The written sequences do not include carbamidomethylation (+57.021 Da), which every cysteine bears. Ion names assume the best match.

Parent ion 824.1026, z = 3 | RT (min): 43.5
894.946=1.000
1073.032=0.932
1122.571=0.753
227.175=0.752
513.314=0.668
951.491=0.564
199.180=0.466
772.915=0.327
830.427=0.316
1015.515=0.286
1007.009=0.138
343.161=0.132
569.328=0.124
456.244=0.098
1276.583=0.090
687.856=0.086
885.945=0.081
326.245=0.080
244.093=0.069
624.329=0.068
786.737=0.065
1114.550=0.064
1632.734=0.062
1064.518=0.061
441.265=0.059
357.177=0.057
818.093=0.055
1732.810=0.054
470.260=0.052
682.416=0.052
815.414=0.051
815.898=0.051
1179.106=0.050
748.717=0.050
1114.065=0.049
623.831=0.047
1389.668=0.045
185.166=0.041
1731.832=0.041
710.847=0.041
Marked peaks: 894.946 is y15++; 1073.032 is y18++; 1122.571 is y19++; 227.175 is b2+; 513.314 is y4+; 951.491 is y16++; 199.180 is a2+; 772.915 is y13++; 830.427 is y14++; 1015.515 is y17++; 1007.009 is y17-NH3++; 343.161 is int(VDQ); 569.328 is b5+; 456.244 is int(LVDQ); 687.856 is y11++; 885.945 is y15-H2O++; 326.245 is b3+; 244.093 is int(DQ); 624.329 is y10++ isotope; 1064.518 is y18-NH3++; 441.265 is b4+; 357.177 is int(DQI); 818.093 is precursor-H2O+++; 682.416 is b6+; 1179.106 is y20++; 748.717 is y19+++; 1114.065 is y19-NH3++; 623.831 is y10++
Likeliest peptide: ILVDQIEDGIQTTYRPDPQLR (prob. 0.99)
Mods: none
Molecular formula: C108H176N30O36
Bond coverage: 11 of 20
Measured neutral mass: 2469.286 Da
Residues the ladder does not order: G9-I10, T12-D17, P18-R21

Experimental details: Sample details: run type: standard. Fragment ions were generated by HCD. Origin: chemical peptide synthesis.